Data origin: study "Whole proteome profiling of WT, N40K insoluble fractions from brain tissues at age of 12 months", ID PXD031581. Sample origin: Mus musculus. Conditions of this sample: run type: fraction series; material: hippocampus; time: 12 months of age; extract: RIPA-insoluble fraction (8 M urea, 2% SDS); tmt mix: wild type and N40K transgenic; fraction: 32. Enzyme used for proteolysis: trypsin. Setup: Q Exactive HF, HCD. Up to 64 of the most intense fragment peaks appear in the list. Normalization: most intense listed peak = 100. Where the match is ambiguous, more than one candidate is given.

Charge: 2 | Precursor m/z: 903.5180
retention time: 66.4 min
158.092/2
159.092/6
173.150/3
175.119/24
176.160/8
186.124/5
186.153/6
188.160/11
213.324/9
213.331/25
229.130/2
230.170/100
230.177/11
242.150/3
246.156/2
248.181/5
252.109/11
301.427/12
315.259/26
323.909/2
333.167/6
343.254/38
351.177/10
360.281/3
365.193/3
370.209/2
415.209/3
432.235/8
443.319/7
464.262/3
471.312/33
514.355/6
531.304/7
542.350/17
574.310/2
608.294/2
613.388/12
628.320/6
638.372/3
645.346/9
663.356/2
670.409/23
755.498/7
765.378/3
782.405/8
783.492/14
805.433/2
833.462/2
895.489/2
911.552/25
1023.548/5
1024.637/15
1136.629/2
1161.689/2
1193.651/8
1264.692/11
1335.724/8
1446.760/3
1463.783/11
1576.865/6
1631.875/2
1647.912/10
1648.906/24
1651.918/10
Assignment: [TMT6plex]-LQAAGIQLHNVWAR (99%)
Modifications: a TMT 6/10/11-plex tag on the N-terminus
Elemental formula: C79[13C]4H133N24[15N]O20
Theoretical neutral mass: 1805.0263 Da
Precursor error: -2.7 ppm
Matched intensity: 74%
Order taken from the database: none
Assignments:
158.092,y1-NH3
159.092,W immonium
175.119,y1
229.130,y2-NH3
230.170,tag ion
242.150,int(IQ)
246.156,y2
252.109,int(HN)
315.259,a1
343.254,b1
351.177,int(HNV)
365.193,int(LHN)
370.209,int(AGIQ)
415.209,y3-NH3
432.235,y3
443.319,a2
464.262,int(LHNV)
471.312,b2
514.355,a3
531.304,y4
542.350,b3
613.388,b4
628.320,y5-NH3
638.372,b10²⁺
645.346,y5
670.409,b5
755.498,a6
765.378,y6-NH3
782.405,y6
783.492,b6
895.489,y7
911.552,b7
1023.548,y8
1024.637,b8
1136.629,y9
1161.689,b9
1193.651,y10
1264.692,y11
1335.724,y12
1446.760,y13-NH3
1463.783,y13